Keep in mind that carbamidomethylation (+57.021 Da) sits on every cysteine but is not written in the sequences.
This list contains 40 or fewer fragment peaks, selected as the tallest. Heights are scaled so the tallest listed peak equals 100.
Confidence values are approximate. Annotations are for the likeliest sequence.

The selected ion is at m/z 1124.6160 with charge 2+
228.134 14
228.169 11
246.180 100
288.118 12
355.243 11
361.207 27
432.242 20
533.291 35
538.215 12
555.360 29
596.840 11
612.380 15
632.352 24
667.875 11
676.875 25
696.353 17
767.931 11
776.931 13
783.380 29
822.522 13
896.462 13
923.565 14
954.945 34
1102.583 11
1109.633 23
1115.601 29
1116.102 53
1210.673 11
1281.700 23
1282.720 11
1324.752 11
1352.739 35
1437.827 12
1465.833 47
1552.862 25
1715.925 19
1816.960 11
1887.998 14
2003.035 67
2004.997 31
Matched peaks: y2 +VK = 246.180; y3 +D = 361.207; y4 +A = 432.242; y5 +T = 533.291; y6 +Y = 696.353; y7 +S = 783.380; y8 +L = 896.462; b3 +RVV = 355.243; b5 +TV = 555.360; b6 +G = 612.380; b8 +PL = 822.522; b9 +T = 923.565; b11 +GE = 1109.633; b12 +T = 1210.673; b13 +A = 1281.700; b14 +A = 1352.739; b14++ = 676.875; b15 +L = 1465.833; b16 +S = 1552.862; b16++ = 776.931; b17 +Y = 1715.925; b18 +T = 1816.960; b19 +A = 1887.998; b20 +D = 2003.035; y2-H2O = 228.169; b12-H2O++ = 596.840; b13-H2O++ = 632.352; b14-H2O++ = 667.875; b16-H2O++ = 767.931; a14 = 1324.752; a15 = 1437.827; p-H2O++ = 1115.601; p-NH3++ = 1116.102; int(TGE) = 288.118
Putative peptide: RVVTVGPLTGETAALSYTADVK
Reliability: firm
Formula: C99H166N26O33; Calculated mass: 2247.2111 Da; Precursor error: +2.8 ppm; Explained intensity: 88%; Cleavages seen: 15 of 21; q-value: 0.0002

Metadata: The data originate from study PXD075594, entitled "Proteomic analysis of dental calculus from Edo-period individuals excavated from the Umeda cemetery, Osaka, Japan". Sample conditions: organism: Homo sapiens; material: dental calculus (archaeological). Peptides were produced with trypsin as the protease. MS/MS on Q Exactive Plus, fragmentation by HCD.